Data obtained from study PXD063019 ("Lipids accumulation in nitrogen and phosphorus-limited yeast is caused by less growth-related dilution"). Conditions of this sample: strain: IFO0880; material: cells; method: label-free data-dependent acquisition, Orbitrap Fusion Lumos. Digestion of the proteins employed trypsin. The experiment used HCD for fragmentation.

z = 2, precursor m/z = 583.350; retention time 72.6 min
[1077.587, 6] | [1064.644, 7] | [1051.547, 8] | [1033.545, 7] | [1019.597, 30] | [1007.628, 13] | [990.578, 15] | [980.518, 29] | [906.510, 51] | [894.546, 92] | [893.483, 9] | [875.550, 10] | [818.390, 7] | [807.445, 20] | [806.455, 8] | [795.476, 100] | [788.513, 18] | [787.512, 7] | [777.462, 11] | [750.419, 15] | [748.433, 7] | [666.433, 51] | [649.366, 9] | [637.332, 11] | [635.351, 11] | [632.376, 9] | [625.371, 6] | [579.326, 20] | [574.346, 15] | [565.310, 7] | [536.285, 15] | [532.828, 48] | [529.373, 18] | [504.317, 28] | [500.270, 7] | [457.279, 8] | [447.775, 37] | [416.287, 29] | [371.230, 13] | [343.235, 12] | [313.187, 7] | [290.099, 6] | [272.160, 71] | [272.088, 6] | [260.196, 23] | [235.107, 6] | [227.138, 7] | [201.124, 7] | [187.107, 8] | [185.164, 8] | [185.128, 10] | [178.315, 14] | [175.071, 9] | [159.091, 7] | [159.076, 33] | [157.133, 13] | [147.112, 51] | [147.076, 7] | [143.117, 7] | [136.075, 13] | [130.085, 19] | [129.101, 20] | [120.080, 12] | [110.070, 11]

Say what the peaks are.
- 147.112: y1 +K
- 260.196: y2 +I
- 416.287: y4 +GV
- 529.373: y5 +L
- 666.433: y6 +H
- 795.476: y7 +E
- 894.546: y8 +V
- 447.775: y8(2+)
- 1007.628: y9 +L
- 504.317: y9(2+)
- 1064.644: y10 +G
- 532.828: y10(2+)
- 159.076: b2 +TG
- 272.160: b3 +L
- 371.230: b4 +V
- 500.270: b5 +E
- 637.332: b6 +H
- 750.419: b7 +L
- 807.445: b8 +G
- 906.510: b9 +V
- 1019.597: b10 +I
- 129.101: y1-H2O
- 130.085: y1-NH3
- 777.462: y7-H2O
- 343.235: a4
- 574.346: parent-H2O(2+)
- 110.070: H immonium

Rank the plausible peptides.
- TGLVEHLGVIK - 0.99

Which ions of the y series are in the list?
y1, y2, y4, y5, y6, y7, y8, y9 and y10.

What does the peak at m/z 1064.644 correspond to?
It is y10 at m/z 1064.644: the last 10 residues (GLVEHLGVIK), charge 1+.

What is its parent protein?
Riboflavin synthase (Rt10032_c01g0041, A0A511K956, Rhodotorula toruloides), residues 46 to 56; it is shared, with other genes numbering 3.